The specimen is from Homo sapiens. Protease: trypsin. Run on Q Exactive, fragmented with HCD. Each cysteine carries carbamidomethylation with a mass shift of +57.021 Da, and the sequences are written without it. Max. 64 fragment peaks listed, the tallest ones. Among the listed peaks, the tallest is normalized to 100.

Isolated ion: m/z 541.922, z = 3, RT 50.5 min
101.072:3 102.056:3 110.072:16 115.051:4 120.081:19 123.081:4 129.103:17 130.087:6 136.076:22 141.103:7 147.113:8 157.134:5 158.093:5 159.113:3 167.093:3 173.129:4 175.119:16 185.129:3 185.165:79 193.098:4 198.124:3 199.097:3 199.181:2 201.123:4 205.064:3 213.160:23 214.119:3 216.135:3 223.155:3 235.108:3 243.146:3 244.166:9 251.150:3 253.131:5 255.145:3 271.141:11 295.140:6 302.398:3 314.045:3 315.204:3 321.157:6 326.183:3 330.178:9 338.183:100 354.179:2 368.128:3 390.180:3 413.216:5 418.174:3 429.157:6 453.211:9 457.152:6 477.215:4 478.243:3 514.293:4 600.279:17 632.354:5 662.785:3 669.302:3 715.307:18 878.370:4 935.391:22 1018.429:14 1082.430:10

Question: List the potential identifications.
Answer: VLSK[GG]M[Oxidation]GYDFDYR
Estimated confidence: 99%

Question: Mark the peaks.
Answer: y(1) +R at 175.119, y(2) +Y at 338.183, y(3) +D at 453.211, y(4) +F at 600.279, y(5) +D at 715.307, y(6) +Y at 878.370, y(7) +G at 935.391, y(8) +M[Oxidation] at 1082.430, y(9) 2+ +K[GG] at 662.785, b(2) +VL at 213.160, y(1)-NH3 at 158.093, y(2)-NH3 at 321.157, y(8)-CH4SO at 1018.429, a(2) at 185.165, internal LS-CO at 173.129, internal LS at 201.123, internal M[Oxidation]G at 205.064, internal SK[GG] at 330.178, internal M[Oxidation]GY at 368.128, internal K[GG]M[Oxidation] at 390.180, internal SK[GG]M[Oxidation] at 477.215, immonium F at 120.081, immonium Y at 136.076